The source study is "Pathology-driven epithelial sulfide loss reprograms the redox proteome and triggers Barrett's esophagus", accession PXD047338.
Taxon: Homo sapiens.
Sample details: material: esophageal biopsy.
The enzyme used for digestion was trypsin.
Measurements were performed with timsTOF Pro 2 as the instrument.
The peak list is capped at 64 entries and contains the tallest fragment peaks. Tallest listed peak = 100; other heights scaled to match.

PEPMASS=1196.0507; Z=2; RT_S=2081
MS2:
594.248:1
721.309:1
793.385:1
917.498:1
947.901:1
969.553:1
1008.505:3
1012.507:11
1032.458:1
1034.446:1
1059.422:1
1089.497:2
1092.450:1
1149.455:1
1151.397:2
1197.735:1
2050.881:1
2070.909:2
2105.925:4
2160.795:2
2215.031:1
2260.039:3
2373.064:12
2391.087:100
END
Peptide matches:
* NVALVSGDTENAKGQGEQGSTGGTN 0.60
Ions assigned: y8 at 721.309; y12 at 1092.450; y20(2+) at 947.901; y23(2+) +ALV at 1089.497; y24-17 at 2260.039; prec at 2391.087